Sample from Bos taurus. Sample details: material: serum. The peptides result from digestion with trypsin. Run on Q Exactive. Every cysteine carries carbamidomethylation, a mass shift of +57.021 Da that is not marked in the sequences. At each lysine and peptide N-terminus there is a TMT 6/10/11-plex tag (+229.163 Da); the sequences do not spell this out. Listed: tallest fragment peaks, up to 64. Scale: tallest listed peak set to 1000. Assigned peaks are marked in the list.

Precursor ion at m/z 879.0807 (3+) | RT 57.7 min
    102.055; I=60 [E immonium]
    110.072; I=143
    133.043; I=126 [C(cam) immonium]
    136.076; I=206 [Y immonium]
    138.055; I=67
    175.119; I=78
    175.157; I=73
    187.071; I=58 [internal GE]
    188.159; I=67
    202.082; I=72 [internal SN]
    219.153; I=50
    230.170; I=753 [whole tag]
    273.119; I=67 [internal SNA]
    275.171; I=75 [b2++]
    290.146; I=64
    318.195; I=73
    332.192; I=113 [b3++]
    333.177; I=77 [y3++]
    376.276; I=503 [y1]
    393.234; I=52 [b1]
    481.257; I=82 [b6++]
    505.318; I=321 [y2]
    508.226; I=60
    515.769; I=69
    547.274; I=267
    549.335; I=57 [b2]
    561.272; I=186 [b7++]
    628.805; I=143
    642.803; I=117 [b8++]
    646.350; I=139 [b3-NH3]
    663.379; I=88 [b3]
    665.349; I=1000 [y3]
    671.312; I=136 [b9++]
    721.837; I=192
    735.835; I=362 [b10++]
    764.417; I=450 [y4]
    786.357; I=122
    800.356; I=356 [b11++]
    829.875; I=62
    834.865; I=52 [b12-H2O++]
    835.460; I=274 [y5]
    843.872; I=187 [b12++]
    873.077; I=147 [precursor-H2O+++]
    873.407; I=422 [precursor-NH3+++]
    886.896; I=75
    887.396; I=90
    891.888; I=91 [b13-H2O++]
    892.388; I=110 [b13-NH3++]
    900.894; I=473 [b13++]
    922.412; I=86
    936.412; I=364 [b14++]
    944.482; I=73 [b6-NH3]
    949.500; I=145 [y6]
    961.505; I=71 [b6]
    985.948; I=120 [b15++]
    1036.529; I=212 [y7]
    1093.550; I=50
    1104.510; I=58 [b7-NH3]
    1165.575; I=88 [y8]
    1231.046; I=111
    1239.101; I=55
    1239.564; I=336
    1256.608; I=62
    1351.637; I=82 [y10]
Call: YRNPSNCYGEESNAVCEK, 99%
Modifications: only the fixed ones | Molecular formula: C104[13C]8H173N29[15N]2O38S2 | Bond coverage: 15 of 17 | Taxon: Bos taurus | Measured neutral mass: 2634.220 Da | Order taken from the database: P4-N6